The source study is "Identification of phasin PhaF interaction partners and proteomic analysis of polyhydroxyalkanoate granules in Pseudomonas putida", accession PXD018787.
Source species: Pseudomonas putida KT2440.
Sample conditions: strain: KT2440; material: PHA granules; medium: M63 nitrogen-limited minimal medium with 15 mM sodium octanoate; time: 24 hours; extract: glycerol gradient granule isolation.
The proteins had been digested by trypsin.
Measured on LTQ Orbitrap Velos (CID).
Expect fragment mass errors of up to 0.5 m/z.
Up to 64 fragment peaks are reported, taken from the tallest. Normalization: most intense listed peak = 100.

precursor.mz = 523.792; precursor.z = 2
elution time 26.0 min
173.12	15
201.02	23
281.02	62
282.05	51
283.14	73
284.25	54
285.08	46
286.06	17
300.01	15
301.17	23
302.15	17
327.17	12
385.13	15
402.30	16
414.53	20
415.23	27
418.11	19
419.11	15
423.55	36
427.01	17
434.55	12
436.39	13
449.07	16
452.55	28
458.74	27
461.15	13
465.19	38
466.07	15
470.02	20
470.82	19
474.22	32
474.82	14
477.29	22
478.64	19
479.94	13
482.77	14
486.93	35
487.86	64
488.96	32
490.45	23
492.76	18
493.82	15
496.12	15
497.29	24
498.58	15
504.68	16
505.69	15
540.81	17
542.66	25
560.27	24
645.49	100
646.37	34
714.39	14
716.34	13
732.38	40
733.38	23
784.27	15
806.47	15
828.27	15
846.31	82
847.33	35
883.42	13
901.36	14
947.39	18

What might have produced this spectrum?
1. VTNSGGTALVK - good, 95%

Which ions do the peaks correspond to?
{"645.49": "y7", "732.38": "y8", "846.31": "y9", "423.55": "y9^2+", "947.39": "y10", "474.22": "y10^2+", "201.02": "b2", "402.30": "b4", "385.13": "b4-17", "784.27": "b9-17", "883.42": "b10-17", "173.12": "a2", "646.37": "y7 iso1", "733.38": "y8 iso1", "847.33": "y9 iso1"}

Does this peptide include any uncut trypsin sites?
Missed cleavages: none.

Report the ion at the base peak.
That's y7 at m/z 645.49, in other words the last 7 residues (GGTALVK), charge 1+.